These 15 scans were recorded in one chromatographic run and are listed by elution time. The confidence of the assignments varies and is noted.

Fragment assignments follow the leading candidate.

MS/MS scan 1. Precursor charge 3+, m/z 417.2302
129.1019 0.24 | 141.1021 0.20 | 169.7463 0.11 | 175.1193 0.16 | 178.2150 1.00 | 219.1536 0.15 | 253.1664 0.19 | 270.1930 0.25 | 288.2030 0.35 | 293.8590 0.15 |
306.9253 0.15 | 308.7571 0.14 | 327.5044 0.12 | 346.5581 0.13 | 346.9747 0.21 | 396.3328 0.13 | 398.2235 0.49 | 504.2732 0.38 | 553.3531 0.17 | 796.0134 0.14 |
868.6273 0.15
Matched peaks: 175.1193 is y1 +R, 288.2030 is y2 +I, 504.2732 is y4 +SE, 129.1019 is b2 2+ +KK, 270.1930 is y2-H2O
Proposed peptides:
1) KKSSSDLSEIR (confidence 0.85)
Explained intensity: 27% | Bond coverage: 4 of 10 | Precursor neutral mass: 1248.669 Da

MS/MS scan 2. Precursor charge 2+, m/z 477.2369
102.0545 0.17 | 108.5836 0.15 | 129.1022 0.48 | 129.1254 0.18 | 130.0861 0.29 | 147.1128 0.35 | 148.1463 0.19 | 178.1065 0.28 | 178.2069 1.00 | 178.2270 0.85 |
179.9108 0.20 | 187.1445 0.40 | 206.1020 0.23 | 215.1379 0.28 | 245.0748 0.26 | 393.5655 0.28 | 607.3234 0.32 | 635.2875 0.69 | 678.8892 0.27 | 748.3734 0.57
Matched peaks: none made
Proposed peptides: unknown
Precursor neutral mass: 952.459 Da

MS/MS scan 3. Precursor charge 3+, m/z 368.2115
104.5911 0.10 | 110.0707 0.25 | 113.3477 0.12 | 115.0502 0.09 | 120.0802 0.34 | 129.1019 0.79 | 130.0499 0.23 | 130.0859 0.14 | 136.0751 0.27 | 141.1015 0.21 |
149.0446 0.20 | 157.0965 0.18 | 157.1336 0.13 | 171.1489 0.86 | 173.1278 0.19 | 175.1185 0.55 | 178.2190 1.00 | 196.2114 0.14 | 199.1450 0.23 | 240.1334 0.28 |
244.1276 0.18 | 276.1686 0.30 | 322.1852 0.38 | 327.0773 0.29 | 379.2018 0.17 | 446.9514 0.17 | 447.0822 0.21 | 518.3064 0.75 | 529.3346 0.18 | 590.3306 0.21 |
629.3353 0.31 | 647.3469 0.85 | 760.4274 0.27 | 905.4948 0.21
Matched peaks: 175.1185 is y1 +R, 276.1686 is y2 +T, 518.3064 is y3 +K(gg), 647.3469 is y4 +E, 760.4274 is y5 +L, 199.1450 is b2 +VV, 629.3353 is y4-H2O, 171.1489 is a2, 244.1276 is int VGS
Proposed peptides:
1) VVGSLEK(gg)TR (confidence 0.95)
Explained intensity: 40% | Bond coverage: 6 of 8 | Precursor neutral mass: 1101.613 Da

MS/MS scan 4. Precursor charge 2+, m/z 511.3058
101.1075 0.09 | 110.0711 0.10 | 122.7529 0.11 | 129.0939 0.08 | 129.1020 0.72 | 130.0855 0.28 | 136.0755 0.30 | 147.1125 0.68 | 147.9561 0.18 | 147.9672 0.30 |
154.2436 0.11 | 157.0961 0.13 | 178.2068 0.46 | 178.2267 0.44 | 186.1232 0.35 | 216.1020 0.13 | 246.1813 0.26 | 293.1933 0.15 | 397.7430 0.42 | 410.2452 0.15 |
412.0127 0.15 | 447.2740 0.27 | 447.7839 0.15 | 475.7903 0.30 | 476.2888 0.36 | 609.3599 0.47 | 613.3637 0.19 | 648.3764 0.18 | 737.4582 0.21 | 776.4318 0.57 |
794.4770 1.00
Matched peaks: 147.1125 is y1 +K, 246.1813 is y2 +V, 609.3599 is y5 +SLY, 737.4582 is y6 +K, 794.4770 is y7 +G, 397.7430 is y7 2+, 447.2740 is y8 2+ +V, 475.7903 is y9 2+ +G, 613.3637 is b7, 776.4318 is b8 +Y, 129.1020 is y1-H2O, 130.0855 is y1-NH3, 157.0961 is int GV, 186.1232 is int GK, 101.1075 is immonium K, 136.0755 is immonium Y, 476.2888 is y9 2+ M+1
Proposed peptides:
1) AGVGKSLYVK (confidence 0.99)
Explained intensity: 71% | Bond coverage: 8 of 9 | Precursor neutral mass: 1020.597 Da

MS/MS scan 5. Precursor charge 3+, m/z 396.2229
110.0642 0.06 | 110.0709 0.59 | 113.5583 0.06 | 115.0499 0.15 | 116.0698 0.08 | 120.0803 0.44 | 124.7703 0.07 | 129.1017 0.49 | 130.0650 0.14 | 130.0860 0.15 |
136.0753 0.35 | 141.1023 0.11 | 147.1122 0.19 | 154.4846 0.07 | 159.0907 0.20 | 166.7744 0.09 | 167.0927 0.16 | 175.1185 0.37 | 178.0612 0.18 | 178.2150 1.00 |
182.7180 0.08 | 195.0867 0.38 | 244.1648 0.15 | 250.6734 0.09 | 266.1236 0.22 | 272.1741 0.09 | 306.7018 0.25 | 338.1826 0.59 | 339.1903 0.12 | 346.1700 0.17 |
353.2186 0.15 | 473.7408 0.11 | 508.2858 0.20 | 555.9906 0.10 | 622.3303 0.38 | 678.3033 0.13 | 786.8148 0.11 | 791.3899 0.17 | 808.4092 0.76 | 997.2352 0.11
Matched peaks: none made
Proposed peptides: no confident match
Precursor neutral mass: 1185.647 Da

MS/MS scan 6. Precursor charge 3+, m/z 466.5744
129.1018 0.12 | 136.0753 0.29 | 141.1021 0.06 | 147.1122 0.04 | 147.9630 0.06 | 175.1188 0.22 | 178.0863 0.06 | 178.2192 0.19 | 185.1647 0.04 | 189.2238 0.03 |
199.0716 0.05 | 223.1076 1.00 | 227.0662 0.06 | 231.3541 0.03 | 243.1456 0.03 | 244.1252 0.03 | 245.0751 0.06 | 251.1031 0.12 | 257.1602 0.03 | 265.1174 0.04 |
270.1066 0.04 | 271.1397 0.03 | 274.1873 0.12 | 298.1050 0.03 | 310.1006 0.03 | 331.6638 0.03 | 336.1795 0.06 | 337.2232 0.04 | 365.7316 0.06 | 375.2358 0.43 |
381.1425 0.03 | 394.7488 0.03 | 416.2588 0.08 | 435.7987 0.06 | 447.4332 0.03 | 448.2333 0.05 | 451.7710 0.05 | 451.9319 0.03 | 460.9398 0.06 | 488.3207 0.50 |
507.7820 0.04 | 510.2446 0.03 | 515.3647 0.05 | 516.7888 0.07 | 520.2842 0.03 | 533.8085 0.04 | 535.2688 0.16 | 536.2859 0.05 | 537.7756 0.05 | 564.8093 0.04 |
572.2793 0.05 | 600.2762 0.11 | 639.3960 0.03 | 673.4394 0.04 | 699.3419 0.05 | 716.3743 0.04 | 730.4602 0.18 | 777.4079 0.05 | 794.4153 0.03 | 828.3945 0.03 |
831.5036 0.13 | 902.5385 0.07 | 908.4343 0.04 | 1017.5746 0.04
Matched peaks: none made
Proposed peptides: no reliable match
Precursor neutral mass: 1396.701 Da

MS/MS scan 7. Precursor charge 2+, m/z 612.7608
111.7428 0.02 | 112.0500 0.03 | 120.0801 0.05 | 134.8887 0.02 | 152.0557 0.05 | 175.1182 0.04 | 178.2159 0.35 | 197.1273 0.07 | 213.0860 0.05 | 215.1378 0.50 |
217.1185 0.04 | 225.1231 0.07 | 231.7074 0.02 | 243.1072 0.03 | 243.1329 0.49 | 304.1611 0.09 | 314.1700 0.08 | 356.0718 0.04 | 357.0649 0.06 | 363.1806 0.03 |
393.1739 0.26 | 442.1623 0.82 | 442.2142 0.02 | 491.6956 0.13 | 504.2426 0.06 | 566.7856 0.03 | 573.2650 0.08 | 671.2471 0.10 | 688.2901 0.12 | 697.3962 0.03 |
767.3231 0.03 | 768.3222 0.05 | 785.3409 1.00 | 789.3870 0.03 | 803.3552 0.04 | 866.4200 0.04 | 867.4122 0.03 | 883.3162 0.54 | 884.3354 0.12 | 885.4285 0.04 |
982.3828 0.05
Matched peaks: none made
Proposed peptides: none found
Precursor neutral mass: 1223.507 Da

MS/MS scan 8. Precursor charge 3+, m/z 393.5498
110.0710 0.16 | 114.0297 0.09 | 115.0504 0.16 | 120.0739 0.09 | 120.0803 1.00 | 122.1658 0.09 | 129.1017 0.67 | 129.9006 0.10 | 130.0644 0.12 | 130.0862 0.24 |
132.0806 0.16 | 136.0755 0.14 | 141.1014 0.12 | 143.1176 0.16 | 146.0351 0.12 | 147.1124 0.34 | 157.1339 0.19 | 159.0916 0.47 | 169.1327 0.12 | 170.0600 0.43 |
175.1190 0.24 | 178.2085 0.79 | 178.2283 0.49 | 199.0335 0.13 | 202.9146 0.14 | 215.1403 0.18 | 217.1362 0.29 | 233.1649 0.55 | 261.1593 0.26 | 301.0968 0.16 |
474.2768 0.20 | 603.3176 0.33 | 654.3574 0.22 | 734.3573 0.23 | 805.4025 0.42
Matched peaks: 175.1190 is y1 +R, 474.2768 is y3 +K(gg)G, 603.3176 is y4 +E, 734.3573 is y5 +M, 805.4025 is y6 +A, 261.1593 is b2 +LF, 233.1649 is a2, 120.0803 is immonium F
Proposed peptides:
1) LFLAMEK(gg)GR (confidence 0.95)
Explained intensity: 34% | Bond coverage: 6 of 8 | Precursor neutral mass: 1177.628 Da

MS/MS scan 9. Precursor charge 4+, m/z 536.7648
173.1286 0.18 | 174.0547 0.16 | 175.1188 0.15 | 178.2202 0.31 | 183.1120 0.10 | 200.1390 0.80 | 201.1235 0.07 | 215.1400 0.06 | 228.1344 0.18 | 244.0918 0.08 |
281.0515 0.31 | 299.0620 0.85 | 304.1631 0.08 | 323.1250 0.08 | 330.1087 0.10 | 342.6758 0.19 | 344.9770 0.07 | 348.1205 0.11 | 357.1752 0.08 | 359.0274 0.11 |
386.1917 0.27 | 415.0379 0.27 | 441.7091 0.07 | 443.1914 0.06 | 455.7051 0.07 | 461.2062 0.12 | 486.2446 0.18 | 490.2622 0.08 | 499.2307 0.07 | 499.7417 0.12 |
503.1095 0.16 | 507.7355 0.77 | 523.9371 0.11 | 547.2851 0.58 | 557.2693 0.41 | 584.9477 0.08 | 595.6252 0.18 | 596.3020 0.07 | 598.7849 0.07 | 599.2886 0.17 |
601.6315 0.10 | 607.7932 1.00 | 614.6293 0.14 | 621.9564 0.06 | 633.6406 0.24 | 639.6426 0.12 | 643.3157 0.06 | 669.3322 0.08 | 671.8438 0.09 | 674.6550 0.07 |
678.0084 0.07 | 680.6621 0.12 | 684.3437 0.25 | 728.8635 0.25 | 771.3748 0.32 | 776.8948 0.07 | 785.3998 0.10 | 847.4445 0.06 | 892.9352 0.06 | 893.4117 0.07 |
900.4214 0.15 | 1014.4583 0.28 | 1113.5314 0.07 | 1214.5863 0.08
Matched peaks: none made
Proposed peptides: no peptide assigned
Precursor neutral mass: 2143.030 Da

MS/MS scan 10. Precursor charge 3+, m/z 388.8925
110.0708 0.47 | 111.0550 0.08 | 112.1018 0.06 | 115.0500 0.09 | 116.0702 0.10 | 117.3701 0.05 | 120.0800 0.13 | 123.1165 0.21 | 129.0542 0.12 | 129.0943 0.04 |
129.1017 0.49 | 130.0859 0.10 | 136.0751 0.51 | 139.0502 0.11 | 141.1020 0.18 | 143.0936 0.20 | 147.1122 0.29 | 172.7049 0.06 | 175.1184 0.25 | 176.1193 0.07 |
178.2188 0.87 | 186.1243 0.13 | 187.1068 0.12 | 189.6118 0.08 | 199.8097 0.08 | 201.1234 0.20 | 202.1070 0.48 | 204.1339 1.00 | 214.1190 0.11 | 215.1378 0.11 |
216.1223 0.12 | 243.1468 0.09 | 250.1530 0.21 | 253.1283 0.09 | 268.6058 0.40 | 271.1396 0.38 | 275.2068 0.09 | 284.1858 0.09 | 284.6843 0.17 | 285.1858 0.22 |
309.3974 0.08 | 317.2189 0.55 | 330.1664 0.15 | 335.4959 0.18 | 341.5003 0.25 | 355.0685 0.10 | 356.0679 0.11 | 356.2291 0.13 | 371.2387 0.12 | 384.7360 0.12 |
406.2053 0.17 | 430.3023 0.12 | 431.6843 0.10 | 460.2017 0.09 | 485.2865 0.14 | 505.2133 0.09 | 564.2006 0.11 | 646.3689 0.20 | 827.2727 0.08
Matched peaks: 147.1122 is y1 +K, 204.1339 is y2 +G, 317.2189 is y3 +I, 430.3023 is y4 +I, 646.3689 is y6 +TD, 406.2053 is b2 +YK(gg), 129.1017 is y1-H2O, 130.0859 is y1-NH3, 186.1243 is y2-H2O, 187.1068 is y2-NH3, 330.1664 is int ITD, 136.0751 is immonium Y
Proposed peptides:
1) YK(gg)ITDIIGK (confidence 0.95)
Explained intensity: 33% | Bond coverage: 6 of 8 | Precursor neutral mass: 1163.656 Da

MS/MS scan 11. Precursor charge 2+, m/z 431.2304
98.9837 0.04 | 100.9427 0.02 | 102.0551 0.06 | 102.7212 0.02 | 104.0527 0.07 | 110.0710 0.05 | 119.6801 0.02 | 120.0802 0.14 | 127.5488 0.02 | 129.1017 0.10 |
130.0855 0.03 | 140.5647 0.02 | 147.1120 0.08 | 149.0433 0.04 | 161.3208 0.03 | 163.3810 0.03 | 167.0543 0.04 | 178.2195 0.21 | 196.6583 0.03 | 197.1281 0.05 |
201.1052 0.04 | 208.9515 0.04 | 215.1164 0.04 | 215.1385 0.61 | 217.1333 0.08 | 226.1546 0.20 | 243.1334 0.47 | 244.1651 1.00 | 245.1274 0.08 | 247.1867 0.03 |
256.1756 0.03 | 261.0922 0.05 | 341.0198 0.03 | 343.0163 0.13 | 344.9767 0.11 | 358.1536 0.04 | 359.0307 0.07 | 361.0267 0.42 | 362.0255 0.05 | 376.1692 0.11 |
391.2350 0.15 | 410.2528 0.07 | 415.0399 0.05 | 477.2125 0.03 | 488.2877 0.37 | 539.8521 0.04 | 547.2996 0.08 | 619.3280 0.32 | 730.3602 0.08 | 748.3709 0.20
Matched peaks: none made
Proposed peptides: no peptide assigned
Precursor neutral mass: 860.446 Da

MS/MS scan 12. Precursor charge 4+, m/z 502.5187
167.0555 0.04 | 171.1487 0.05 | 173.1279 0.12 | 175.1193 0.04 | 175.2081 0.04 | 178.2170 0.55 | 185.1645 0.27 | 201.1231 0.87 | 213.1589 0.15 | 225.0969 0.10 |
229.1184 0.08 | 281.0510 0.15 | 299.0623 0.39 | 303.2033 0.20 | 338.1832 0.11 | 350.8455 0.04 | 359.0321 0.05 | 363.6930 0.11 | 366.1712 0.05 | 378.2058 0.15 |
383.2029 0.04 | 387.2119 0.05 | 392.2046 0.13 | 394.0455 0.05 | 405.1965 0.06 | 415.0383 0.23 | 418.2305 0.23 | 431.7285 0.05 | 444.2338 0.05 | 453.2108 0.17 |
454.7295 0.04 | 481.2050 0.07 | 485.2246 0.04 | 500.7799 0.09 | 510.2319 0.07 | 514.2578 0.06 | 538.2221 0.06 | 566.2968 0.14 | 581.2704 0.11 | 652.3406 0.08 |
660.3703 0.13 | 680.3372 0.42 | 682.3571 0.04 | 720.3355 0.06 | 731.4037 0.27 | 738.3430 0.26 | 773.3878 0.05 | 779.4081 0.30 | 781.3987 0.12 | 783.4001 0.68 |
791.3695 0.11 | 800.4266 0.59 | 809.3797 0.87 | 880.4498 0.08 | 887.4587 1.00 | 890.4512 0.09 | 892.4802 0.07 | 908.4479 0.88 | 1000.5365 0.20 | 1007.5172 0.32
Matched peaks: none made
Proposed peptides: no confident match
Precursor neutral mass: 2006.046 Da

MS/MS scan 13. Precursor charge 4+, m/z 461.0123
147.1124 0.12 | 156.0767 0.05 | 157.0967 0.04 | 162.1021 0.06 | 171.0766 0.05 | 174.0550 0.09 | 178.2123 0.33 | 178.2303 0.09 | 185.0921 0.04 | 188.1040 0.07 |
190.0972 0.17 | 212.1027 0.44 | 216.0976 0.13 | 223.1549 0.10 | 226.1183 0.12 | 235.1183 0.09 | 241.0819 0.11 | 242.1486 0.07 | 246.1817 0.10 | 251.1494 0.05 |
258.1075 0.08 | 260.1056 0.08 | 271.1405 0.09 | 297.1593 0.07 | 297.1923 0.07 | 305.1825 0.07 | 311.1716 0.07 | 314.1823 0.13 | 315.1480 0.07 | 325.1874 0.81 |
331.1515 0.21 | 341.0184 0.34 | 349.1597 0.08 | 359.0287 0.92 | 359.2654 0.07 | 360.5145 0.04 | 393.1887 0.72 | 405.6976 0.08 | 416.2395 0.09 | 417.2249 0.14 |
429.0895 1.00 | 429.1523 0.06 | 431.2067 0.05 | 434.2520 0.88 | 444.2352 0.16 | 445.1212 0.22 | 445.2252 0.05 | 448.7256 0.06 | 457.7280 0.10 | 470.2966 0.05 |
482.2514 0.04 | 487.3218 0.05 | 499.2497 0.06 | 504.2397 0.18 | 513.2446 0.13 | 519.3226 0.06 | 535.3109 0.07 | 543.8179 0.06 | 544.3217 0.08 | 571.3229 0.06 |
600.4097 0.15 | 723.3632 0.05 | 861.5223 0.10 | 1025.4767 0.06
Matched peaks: none made
Proposed peptides: none found
Precursor neutral mass: 1840.020 Da

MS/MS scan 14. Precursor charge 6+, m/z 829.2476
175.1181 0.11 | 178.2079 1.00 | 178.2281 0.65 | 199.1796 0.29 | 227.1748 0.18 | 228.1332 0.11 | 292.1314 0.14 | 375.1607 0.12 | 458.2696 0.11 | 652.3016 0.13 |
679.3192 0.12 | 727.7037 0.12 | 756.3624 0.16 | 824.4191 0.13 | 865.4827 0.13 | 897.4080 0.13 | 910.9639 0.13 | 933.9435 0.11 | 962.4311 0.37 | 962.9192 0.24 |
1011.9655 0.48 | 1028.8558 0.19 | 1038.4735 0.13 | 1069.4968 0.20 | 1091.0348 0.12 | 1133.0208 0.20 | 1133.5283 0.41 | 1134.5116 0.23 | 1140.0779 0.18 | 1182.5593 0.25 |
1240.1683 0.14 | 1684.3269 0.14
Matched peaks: none made
Proposed peptides: unidentified
Precursor neutral mass: 4969.442 Da

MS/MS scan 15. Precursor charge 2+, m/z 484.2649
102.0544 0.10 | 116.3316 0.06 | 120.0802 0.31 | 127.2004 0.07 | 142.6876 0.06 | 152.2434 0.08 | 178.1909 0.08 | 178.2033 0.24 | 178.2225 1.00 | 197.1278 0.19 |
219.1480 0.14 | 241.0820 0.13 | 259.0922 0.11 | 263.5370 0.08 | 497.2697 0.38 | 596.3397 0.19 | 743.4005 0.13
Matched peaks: none made
Proposed peptides: unknown
Precursor neutral mass: 966.515 Da

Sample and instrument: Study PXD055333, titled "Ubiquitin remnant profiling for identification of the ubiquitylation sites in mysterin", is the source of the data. Species sampled: Homo sapiens. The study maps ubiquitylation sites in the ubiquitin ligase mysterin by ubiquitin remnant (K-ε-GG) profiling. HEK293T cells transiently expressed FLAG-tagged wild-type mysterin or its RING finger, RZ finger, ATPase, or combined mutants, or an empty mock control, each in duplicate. Conditions of this sample: strain: HEK293T; material: cells; genotype: mysterin wild type overexpression; extract: K-ε-GG ubiquitin remnant peptide enrichment. The peptides come from proteins digested with trypsin. These are HCD spectra acquired on Orbitrap Fusion Lumos.